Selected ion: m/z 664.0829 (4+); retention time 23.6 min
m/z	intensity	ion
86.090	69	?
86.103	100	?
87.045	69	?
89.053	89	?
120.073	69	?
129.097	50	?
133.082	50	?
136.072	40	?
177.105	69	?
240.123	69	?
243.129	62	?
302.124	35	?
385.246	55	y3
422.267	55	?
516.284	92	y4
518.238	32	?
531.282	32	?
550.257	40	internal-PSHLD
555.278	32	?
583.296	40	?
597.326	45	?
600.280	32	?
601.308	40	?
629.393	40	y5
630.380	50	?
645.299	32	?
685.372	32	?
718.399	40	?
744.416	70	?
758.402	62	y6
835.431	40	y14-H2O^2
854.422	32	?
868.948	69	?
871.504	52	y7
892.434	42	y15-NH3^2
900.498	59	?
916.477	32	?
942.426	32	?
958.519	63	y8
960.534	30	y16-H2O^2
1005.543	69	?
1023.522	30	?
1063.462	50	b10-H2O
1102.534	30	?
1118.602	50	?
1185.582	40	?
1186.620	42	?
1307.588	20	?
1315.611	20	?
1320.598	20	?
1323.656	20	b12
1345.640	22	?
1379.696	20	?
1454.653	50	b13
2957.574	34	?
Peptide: QSGMKPSHLDEIMQLSLELMPLR, probability 0.90
Modified residues: none
Precursor error: -15.5 ppm
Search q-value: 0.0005
Protein: Flagellar biosynthesis protein FlhF (flhF, O25679)
Protein positions: 202-224
Order not fixed by the main ion series: Q1-I12, Q14-L15, P21-R23

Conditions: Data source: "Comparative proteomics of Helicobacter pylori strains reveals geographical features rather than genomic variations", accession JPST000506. Protease: trypsin.